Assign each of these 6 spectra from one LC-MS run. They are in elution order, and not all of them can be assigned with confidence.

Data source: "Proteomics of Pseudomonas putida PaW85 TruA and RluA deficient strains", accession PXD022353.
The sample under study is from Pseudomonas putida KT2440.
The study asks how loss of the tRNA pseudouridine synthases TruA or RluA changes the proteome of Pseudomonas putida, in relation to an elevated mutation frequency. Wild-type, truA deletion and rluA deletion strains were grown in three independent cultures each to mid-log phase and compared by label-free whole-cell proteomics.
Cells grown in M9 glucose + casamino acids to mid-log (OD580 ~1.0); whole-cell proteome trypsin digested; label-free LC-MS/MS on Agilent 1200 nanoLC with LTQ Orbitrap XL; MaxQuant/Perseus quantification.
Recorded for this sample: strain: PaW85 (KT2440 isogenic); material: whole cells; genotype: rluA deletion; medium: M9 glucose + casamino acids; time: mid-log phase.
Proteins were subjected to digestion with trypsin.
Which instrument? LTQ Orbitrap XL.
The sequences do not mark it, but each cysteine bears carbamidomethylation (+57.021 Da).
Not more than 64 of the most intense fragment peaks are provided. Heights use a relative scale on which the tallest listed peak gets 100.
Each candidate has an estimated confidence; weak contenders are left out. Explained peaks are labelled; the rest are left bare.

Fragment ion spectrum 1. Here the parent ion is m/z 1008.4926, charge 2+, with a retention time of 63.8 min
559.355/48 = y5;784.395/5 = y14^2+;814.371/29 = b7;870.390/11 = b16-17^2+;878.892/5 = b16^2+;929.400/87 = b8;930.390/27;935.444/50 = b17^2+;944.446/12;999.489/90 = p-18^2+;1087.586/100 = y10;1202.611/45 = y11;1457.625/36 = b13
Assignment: LGYDEVHN[Deamidated]ARGEDGKNIK
Reliability: 90%
Calculated monoisotopic mass: 2014.9708 Da
Mass error: -0.1 ppm
Explained intensity: 93%
Bonds covered: 6 of 17
Protein match: Outer membrane porin F (oprF, Q88L46)

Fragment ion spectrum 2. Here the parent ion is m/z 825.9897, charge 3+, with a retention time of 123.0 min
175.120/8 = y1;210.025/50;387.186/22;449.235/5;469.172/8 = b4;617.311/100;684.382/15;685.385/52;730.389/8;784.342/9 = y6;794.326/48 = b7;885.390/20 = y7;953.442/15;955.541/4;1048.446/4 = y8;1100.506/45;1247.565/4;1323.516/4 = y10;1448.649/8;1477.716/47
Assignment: HDESPLDPTCDCYTCTNFSR as its M+1 isotope
Reliability: 90%
Calculated monoisotopic mass: 2473.9573 Da
Explained intensity: 21%
Bonds covered: 7 of 19
Protein match: Queuine tRNA-ribosyltransferase (tgt, Q88PL7)

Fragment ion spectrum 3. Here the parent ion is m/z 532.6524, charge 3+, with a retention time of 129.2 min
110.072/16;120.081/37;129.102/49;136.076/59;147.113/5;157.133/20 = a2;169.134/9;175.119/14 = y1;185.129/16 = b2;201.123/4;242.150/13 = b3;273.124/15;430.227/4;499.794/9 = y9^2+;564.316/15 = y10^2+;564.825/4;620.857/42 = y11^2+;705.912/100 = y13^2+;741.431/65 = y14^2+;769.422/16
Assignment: IAGLLEAQGIQVARR as its M+1 isotope
Reliability: 99%
Calculated monoisotopic mass: 1593.9315 Da
Explained intensity: 57%
Bonds covered: 7 of 14
Protein match: RNA polymerase sigma-54 factor (rpoN, P0A171)

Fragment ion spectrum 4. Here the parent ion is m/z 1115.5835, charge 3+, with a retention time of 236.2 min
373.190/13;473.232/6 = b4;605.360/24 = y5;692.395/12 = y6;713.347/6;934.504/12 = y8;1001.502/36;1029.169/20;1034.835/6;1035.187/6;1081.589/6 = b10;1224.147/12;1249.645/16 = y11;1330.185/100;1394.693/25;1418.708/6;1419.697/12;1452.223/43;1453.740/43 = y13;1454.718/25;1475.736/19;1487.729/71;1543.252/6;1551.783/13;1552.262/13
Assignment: SQKEPVALDIGPLNADLQGFDSLNQSPFTLK as its M+2 isotope
Reliability: 55%

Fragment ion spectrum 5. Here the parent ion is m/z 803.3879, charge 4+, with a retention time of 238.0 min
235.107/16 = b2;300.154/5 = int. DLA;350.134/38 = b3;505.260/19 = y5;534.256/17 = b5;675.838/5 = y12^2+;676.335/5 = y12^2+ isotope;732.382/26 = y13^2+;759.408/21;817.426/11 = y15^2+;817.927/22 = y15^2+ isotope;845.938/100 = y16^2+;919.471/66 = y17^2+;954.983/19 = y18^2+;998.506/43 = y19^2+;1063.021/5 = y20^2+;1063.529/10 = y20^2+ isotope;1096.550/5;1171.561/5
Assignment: AYDLAYATDTESAFGGIIAFNRELDGETAK as its M+1 isotope
Reliability: 90%
Calculated monoisotopic mass: 3208.5201 Da
Explained intensity: 93%
Bonds covered: 12 of 29
Protein match: Bifunctional purine biosynthesis protein PurH (purH, Q88DK3)

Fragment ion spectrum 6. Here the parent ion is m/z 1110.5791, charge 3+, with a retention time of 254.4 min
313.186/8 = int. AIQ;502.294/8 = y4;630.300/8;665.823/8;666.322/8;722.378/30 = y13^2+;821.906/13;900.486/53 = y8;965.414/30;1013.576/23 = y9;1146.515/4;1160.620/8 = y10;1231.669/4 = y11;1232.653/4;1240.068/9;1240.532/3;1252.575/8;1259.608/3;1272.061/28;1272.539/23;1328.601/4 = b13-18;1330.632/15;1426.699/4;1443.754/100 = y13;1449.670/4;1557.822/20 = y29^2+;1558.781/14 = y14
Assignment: NTQGGSIQQTM[Oxidation]IAIQALN[Deamidated]PDAFIGNNINQLK
Reliability: 60%
Also possible: NTQGGSIQQTM[Oxidation]IAIQALNPDAFIGNNINQLK as its M+1 isotope (20%)
Deamidation and a 13C precursor both add about 1 Da.
Protein match: Motility protein fimV (fimV, Q88LE1)